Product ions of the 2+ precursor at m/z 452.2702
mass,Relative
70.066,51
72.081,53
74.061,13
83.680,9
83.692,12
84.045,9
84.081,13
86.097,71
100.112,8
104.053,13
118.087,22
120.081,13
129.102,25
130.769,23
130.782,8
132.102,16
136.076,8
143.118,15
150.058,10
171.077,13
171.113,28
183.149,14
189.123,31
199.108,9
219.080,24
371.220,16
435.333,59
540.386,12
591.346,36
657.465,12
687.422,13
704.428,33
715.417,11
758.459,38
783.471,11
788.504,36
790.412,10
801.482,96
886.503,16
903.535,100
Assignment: DMKKIVAV (85%) or KDKMLVAV (10%)
More than one peptide fits the precursor and some of the fragments.
Modifications: none
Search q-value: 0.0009
Protein match: Protein FAM13A (FAM13A, O94988)
Residues: 20-27
Observed mass: 902.526 Da
Fragment assignments (best match):
prec	903.535
L/I immonium	86.097
V immonium	72.081
y7	788.504
y2	189.123
y2-H2O	171.113
a2	219.080
y1	118.087
K-NH3 immonium	84.081
a6	687.422
M immonium	104.053
y6	657.465
b6	715.417

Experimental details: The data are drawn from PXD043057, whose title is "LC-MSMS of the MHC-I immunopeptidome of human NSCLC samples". The sample material stems from Homo sapiens. Sample details: material: lung tumor tissue; clinical group: non-small cell lung carcinoma; extract: MHC class I immunoprecipitation (W6/32), eluted peptides. Was there a digestion step? No, the peptides were measured without protease treatment. MS used: orbitrap.